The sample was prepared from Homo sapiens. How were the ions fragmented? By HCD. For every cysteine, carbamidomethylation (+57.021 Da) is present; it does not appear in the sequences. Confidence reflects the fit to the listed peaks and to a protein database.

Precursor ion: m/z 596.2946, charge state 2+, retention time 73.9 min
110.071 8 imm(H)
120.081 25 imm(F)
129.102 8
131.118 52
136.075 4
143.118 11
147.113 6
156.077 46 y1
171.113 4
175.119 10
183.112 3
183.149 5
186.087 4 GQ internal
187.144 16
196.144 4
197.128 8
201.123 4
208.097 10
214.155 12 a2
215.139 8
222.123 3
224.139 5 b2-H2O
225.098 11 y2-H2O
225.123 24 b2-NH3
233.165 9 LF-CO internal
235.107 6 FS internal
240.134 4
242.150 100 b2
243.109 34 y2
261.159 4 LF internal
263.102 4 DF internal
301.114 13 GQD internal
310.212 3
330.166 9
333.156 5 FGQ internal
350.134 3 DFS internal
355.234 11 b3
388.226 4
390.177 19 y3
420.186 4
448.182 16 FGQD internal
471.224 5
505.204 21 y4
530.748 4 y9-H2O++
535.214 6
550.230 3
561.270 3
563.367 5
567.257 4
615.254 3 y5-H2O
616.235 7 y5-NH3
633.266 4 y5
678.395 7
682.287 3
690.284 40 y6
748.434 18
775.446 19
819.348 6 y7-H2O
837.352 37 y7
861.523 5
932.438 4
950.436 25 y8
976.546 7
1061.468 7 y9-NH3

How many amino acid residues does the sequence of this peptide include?
10 residues long.

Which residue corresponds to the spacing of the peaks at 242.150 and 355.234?
Gap 113.084: leucine or isoleucine (L/I), residue mass 113.084.

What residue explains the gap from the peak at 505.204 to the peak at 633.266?
The match is glutamine (Q): gap 128.062, residue mass 128.059.

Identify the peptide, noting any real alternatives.
LQLFGQDFSH
Assignment confidence: near certain, 99%

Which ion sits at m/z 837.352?
The signal at m/z 837.352 corresponds to y7, namely the last 7 residues (FGQDFSH), charge 1+.

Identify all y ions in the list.
y1, y2, y3, y4, y5, y6, y7 and y8.